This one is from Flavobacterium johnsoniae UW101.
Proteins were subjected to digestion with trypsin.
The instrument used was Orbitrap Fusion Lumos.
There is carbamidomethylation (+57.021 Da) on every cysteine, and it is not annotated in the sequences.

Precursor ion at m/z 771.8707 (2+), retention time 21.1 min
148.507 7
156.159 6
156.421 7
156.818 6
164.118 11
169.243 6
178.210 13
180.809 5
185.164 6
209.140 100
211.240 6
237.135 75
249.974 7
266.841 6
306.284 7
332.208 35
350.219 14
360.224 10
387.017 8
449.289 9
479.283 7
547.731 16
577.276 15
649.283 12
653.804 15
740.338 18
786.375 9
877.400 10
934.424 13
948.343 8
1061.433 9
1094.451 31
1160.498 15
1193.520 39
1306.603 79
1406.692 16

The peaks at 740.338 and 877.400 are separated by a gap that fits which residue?
The interval measures 137.062 and matches histidine (H), residue mass 137.059.

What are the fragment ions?
- a2+, 209.140
- y12+, 1306.603
- b2+, 237.135
- y11+, 1193.520
- b3-H2O+, 332.208
- y10+, 1094.451
- y7+, 740.338
- y10++, 547.731
- y6+, 577.276
- y12++, 653.804
- b3+, 350.219
- y9+, 934.424
- b12++, 649.283
- y8+, 877.400
- y4+, 360.224
- b4+, 449.289

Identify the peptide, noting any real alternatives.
{"HVIVCGHYGCGGVK": "99%"}

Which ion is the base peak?
m/z 209.140 is identified as a2+, representing the first 2 residues (HV), charge 1+, minus CO.

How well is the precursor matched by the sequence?
Against the calculated m/z of 771.8688, the error is +2.4 ppm.

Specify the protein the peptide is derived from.
Carbonic anhydrase 2 (Fjoh_4763, A5FAL3), residues 93 to 106.